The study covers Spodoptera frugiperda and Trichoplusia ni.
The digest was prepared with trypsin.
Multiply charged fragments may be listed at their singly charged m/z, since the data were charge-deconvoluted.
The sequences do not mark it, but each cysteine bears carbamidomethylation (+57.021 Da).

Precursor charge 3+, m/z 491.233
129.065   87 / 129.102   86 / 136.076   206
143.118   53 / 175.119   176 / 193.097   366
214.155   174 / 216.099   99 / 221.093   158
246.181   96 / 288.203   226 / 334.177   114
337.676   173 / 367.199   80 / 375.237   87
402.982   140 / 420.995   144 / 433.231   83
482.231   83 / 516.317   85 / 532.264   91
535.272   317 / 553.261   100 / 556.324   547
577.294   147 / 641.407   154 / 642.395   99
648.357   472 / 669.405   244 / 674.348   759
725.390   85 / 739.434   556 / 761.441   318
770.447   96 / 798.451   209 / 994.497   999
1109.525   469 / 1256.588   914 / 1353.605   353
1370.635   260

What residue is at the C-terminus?
Arginine, symbol R.

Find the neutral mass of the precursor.
Multiplying (m/z − 1.00728) by 3 gives a neutral mass of 1470.677 Da.

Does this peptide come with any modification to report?
Yes. The peptide carries the following: deamidation on N4.

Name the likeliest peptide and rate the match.
TNFN[Deamidated]ERYEELR
Estimated probability: 98%

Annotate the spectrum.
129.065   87 ? / 129.102   86 ? / 136.076   206 Imm-Y
143.118   53 ? / 175.119   176 y1 / 193.097   366 ?
214.155   174 ? / 216.099   99 b2 / 221.093   158 ?
246.181   96 ? / 288.203   226 y2 / 334.177   114 ?
337.676   173 ? / 367.199   80 ? / 375.237   87 ?
402.982   140 ? / 420.995   144 ? / 433.231   83 y6²⁺
482.231   83 ? / 516.317   85 ? / 532.264   91 ?
535.272   317 ? / 553.261   100 ? / 556.324   547 ?
577.294   147 ? / 641.407   154 ? / 642.395   99 ?
648.357   472 ? / 669.405   244 ? / 674.348   759 ?
725.390   85 ? / 739.434   556 ? / 761.441   318 ?
770.447   96 ? / 798.451   209 ? / 994.497   999 y7
1109.525   469 y8 / 1256.588   914 y9 / 1353.605   353 y10-NH3
1370.635   260 y10